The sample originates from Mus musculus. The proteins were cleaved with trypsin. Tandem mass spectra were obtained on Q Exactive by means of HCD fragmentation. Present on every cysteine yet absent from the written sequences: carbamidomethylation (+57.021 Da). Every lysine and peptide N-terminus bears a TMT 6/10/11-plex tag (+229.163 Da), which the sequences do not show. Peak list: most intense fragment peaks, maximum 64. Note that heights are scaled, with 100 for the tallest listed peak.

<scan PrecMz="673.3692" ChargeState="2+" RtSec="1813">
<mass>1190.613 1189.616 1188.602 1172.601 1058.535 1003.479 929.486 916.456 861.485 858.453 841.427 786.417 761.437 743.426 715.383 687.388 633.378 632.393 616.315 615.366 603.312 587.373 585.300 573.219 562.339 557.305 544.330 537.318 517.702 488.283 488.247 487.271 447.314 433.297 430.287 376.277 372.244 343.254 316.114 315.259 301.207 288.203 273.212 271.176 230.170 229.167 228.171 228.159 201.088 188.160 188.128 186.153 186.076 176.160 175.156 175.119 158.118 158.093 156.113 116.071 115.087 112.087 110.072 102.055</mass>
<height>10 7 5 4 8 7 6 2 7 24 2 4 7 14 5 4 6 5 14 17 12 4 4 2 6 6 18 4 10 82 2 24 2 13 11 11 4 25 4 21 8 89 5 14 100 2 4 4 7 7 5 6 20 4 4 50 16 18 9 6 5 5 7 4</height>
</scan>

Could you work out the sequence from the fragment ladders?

The precursor ion (m/z 673.3692, charge 2+) has a neutral mass of 1344.724 Da.

y series, C-terminal end first, starting from the mass of water plus a proton (19.018):
y1 175.119: +156.101 = R
y2 288.203: +113.084 = L/I
y4 488.283: +200.080 = a gap that may be A + E (this step gives no order)
y5 603.312: +115.029 = a gap consistent with D
y ion 916.456: +313.144 = a gap that this step does not resolve
y ion 1003.479: +87.023 = S
Gap between the last y ion and the whole peptide (MH+): 342.25 = L/I with the terminal +229.16

The b ladder begins at 1.007 (a proton) and is read from the N-terminus:
b1 343.254: +342.247 = L/I with the terminal +229.16
b2 430.287: +87.033 = S
b3 544.330: +114.043 = N
b4 615.366: +71.036 = A
b5 743.426: +128.060 = Q
b6 858.453: +115.027 = a gap consistent with D
b7 929.486: +71.033 = A
b8 1058.535: +129.049 = E
Gap between the last b ion and the whole peptide (MH+, less water): 269.19 = a gap that may be L/I + R (this step gives no order)

That gives LSNAQ<gap 115.027>AELR; these steps do not settle the rest. Leu and Ile weigh the same, so both are written L.

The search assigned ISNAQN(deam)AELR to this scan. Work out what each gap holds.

115.027: N(deam), 115.027 by calculation
Its calculated mass is 1344.720 Da, and the precursor gives 1344.724.

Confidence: confident, 99%
Annotation: 102.055 is Imm-E | 112.087 is Imm-R-NH3 | 158.093 is y1-NH3 | 175.119 is y1 | 201.088 is internal-AE | 230.170 is cleaved tag | 271.176 is y2-NH3 | 288.203 is y2 | 315.259 is a1 | 316.114 is internal-N(deam)AE | 343.254 is b1 | 430.287 is b2 | 488.283 is y4 | 544.330 is b3 | 585.300 is y5-H2O | 587.373 is a4 | 603.312 is y5 | 615.366 is b4 | 743.426 is b5 | 841.427 is b6-NH3 | 858.453 is b6 | 916.456 is y8 | 929.486 is b7 | 1003.479 is y9 | 1058.535 is b8